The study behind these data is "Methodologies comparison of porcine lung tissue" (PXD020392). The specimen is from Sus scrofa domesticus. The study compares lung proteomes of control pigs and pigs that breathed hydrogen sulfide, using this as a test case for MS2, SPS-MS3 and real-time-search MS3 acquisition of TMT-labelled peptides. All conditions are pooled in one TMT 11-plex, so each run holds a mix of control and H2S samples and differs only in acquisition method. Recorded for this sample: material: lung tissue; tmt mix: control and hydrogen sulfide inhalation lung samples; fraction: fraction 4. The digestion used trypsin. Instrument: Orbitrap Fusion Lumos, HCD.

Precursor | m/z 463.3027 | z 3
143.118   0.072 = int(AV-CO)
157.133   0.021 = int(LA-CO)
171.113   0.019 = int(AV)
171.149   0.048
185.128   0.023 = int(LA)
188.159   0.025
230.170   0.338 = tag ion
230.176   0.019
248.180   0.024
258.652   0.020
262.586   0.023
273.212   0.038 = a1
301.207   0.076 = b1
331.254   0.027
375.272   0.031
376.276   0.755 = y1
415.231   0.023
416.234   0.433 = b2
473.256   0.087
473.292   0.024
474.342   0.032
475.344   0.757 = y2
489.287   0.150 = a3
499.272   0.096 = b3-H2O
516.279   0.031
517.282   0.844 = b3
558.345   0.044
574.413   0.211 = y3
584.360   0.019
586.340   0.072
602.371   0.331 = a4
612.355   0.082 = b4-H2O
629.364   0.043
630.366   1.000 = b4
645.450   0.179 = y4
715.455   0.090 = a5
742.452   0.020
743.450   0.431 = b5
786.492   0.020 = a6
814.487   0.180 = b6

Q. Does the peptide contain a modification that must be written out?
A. Yes, the peptide bears a TMT 6/10/11-plex tag on the N-terminus and a TMT 6/10/11-plex tag on K9.

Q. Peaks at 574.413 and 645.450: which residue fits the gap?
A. The step is 71.037; alanine (A) has residue mass 71.037 and matches it.

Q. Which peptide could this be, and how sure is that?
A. (+229.16)-ADTLLAVVK(+229.16), probability 0.99

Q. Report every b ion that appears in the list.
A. b1, b2, b3, b4, b5 and b6.

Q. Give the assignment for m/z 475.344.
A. m/z 475.344 represents y2, namely the last 2 residues (VK), charge 1+.